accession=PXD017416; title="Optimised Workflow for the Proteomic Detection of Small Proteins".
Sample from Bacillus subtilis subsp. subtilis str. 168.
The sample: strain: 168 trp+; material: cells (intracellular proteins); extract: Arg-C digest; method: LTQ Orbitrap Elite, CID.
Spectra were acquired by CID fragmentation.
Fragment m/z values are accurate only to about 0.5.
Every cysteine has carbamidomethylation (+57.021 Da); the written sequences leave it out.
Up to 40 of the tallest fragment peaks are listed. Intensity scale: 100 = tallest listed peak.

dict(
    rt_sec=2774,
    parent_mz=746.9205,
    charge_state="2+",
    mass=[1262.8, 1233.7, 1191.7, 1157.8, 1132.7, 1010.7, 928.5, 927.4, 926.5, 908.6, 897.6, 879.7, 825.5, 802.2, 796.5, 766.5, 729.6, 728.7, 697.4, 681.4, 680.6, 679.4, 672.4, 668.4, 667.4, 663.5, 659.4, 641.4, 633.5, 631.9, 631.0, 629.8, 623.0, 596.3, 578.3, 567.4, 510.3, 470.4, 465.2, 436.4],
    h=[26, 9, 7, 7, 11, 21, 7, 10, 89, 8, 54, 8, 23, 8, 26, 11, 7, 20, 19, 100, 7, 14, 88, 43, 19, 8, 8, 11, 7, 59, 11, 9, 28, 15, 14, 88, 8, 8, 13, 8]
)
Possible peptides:
1. SFTFITKTPPAAVL: 99%
Modifications: none; Calculated mass: 1491.8337 Da; Precursor mass error: -4.9 ppm; Bond coverage: 10 of 13; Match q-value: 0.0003; Protein match: Large ribosomal subunit protein uL11 (rplK, Q06796); Location: 65-78; Organism: Bacillus subtilis
Explained peaks: 465.2 b(4)-H2O; 470.4 y(5); 567.4 y(6); 578.3 b(5)-H2O; 596.3 b(5); 631.9 b(12)^2; 668.4 y(7); 679.4 b(6)-H2O; 681.4 b(13)^2; 697.4 b(6); 796.5 y(8); 825.5 b(7); 879.7 y(9)-H2O; 897.6 y(9); 908.6 b(8)-H2O; 926.5 b(8); 927.4 b(8) isotope; 1010.7 y(10); 1157.8 y(11); 1191.7 b(11); 1262.8 b(12)